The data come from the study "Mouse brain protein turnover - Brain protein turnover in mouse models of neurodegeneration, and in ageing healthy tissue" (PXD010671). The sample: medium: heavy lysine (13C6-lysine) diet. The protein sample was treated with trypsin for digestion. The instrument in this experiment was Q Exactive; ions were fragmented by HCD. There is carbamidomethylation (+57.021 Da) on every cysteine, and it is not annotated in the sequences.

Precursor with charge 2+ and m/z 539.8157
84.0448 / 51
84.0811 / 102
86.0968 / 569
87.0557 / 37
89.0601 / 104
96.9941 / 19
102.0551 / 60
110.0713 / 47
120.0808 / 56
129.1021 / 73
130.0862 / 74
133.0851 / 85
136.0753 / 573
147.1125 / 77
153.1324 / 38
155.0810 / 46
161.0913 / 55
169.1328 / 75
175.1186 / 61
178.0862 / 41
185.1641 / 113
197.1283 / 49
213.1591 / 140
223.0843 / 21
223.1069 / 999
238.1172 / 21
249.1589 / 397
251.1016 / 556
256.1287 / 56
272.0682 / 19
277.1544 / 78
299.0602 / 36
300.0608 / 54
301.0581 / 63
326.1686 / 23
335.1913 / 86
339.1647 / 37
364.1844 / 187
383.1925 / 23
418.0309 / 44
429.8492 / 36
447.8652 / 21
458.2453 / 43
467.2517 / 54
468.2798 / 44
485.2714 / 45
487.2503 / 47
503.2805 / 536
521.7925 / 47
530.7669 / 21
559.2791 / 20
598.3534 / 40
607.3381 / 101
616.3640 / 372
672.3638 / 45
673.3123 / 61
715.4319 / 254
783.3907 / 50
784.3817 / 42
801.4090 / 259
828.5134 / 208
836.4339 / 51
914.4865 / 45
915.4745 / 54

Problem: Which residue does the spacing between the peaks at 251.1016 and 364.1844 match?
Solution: The peaks are 113.0828 apart, matching leucine or isoleucine (L/I) with residue mass 113.0841.

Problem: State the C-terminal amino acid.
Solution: K (lysine).

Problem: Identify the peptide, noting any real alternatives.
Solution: SYLVLPASTK
Match probability: 90%
Close rivals: none found

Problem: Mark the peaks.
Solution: 223.1069 is a_2, 136.0753 is imm(Y), 86.0968 is imm(L/I), 251.1016 is b_2, 503.2805 is y_5, 249.1589 is YL-CO internal, 616.3640 is y_6, 715.4319 is y_7, 828.5134 is y_8, 364.1844 is b_3, 213.1591 is LV internal, 185.1641 is LV-CO internal, 84.0811 is imm(K-NH3), 335.1913 is y_3, 277.1544 is YL internal, 147.1125 is y_1, 130.0862 is y_1-NH3, 129.1021 is y_1-H2O, 256.1287 is PAS internal, 485.2714 is y_5-H2O, 914.4865 is b_9-H2O, 598.3534 is y_6-H2O, 238.1172 is PAS-H2O internal

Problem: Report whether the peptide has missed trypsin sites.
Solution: None were missed.

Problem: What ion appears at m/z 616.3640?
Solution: m/z 616.3640 is labelled y_6, which refers to the last 6 residues (LPASTK), charge 1+.

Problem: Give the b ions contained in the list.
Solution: b2 and b3.

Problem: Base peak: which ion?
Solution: The peak at m/z 223.1069 comes from a_2, that is, the first 2 residues (SY), charge 1+, minus CO.